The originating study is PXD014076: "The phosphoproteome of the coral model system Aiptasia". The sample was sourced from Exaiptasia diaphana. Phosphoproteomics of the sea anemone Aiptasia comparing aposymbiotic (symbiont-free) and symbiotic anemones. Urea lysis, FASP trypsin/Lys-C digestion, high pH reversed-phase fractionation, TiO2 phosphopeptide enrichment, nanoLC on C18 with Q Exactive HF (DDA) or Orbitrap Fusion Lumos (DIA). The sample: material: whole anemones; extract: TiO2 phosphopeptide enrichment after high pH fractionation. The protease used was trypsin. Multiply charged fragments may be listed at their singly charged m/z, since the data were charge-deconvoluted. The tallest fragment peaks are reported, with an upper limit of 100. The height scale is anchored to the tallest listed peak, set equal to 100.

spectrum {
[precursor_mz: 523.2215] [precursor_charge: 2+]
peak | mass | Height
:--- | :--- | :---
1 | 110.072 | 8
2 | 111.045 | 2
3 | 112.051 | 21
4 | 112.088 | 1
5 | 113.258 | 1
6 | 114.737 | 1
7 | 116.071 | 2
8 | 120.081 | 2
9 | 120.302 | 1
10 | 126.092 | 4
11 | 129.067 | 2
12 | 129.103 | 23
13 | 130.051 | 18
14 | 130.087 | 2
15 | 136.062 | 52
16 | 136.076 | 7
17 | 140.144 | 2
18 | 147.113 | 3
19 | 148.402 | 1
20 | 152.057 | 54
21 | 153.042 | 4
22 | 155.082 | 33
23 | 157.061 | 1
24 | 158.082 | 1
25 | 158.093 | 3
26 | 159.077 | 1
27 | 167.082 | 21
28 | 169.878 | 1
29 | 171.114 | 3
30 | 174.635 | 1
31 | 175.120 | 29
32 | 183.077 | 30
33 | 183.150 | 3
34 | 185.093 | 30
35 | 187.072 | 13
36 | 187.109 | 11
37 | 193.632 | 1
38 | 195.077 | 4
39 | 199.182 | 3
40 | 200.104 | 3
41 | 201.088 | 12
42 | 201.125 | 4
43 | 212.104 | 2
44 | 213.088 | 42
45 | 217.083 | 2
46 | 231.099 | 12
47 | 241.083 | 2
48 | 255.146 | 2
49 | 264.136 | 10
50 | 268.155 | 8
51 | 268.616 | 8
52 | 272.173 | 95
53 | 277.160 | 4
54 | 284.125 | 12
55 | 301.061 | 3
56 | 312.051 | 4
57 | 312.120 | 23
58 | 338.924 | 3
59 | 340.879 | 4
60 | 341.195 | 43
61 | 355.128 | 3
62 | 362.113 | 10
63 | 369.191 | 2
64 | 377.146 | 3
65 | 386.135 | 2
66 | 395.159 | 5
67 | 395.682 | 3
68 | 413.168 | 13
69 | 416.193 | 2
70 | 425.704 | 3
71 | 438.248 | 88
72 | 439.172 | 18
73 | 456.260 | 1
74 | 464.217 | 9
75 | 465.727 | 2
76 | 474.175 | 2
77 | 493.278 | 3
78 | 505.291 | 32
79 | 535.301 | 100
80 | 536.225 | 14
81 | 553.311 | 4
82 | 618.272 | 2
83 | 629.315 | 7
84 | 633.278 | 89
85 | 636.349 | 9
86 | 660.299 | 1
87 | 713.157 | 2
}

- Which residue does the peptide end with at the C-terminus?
  It is arginine (R).

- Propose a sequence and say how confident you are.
  1) (pyro)-QAETPPS(ph)PR, confident

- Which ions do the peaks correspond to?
  imm. R-NH3 = 112.088, a(2) = 155.082, y(1)-NH3 = 158.093, y(1) = 175.120, b(2) = 183.077, int(AE) = 201.088, int(ET-H2O) = 213.088, int(ET) = 231.099, y(2)-NH3 = 255.146, y(5)-H3PO4++ = 268.155, y(4)++ = 268.616, y(2) = 272.173, a(3) = 284.125, b(3) = 312.120, y(3)-H3PO4 = 341.195, int(PPS(ph)) = 362.113, b(4)-H2O = 395.159, b(4) = 413.168, y(4)-H3PO4 = 438.248, y(3) = 439.172, y(5)-H3PO4 = 535.301, y(4) = 536.225, y(5) = 633.278, y(6)-H3PO4 = 636.349

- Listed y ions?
  y1, y2, y3, y4 and y5.

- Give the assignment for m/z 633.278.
  m/z 633.278 is y(5): the last 5 residues (PPSPR), charge 1+.